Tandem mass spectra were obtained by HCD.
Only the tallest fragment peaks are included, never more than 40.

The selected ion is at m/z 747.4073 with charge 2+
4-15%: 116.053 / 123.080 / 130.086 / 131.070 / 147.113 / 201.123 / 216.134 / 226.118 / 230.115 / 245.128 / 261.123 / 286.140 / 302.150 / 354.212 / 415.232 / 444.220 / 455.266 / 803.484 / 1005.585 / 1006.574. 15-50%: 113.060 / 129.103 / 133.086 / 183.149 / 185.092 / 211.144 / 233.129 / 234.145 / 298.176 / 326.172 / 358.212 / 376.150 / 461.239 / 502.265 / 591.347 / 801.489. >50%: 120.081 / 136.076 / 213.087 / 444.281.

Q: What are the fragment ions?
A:
immonium F 120.081
y1-H2O 129.103
y1-NH3 130.086
immonium Y 136.076
y1 147.113
int. PL-CO 183.149
int. PD-CO 185.092
int. LS 201.123
int. PL 211.144
int. PD 213.087
y2-H2O 216.134
a2 233.129
y2 234.145
int. FP 245.128
b2 261.123
int. DIG 286.140
int. PLS 298.176
int. GFP 302.150
int. PDI 326.172
int. FPL 358.212
b3 376.150
int. IGFP 415.232
y4 444.281
int. PLFP 455.266
y5 591.347
y7 801.489
y9 1005.585

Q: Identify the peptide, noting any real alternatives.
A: YPDIGFPLFPLSK
Certainty: 99%
Other candidates: -

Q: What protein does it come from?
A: (E3-independent) E2 ubiquitin-conjugating enzyme (UBE2O, Q9C0C9), residues 1251 to 1263.

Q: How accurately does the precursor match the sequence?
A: With a calculated m/z of 747.4056, the error comes to +2.3 ppm.

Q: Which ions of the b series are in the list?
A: b2 and b3.

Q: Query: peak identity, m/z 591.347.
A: The peak at m/z 591.347 is the ion y5, which here means the last 5 residues (FPLSK), charge 1+.